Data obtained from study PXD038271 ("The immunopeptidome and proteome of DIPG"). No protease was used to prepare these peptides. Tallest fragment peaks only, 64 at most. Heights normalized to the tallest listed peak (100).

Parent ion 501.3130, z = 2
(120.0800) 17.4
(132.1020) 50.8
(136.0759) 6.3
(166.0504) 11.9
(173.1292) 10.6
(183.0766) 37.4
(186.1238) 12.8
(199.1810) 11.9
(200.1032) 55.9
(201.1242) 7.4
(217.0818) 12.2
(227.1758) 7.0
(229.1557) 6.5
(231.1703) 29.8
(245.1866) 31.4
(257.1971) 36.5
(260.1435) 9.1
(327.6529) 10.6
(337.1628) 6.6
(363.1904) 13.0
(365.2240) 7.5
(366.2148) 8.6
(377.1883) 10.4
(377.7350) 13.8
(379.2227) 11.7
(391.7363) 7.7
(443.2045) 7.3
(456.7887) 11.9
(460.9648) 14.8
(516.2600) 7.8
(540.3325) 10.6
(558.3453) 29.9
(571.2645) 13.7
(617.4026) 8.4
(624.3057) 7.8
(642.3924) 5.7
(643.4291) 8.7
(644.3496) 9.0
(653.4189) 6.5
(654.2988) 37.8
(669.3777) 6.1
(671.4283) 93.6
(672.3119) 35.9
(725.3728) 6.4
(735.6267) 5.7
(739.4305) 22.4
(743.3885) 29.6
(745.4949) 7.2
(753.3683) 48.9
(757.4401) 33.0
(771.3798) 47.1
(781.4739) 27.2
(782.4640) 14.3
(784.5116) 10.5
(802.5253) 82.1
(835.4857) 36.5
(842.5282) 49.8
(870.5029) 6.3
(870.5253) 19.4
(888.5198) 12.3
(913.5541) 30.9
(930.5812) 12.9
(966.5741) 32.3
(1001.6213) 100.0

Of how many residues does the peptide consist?
It contains 9 residues.

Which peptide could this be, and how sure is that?
AQGKMKLLI (prob. 0.99)

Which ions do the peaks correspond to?
y1 (132.1020) | b2-NH3 (183.0766) | b2 (200.1032) | y2-H2O (227.1758) | y2 (245.1866) | b7++ (379.2227) | b5 (516.2600) | y5 (617.4026) | b6 (644.3496) | b7-H2O (739.4305) | y6 (745.4949) | b7 (757.4401) | y7 (802.5253) | a8 (842.5282) | b8 (870.5253) | y8-NH3 (913.5541) | y8 (930.5812) | precursor (1001.6213)

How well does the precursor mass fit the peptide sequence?
Theoretical m/z = 501.3124, thus error = +1.1 ppm.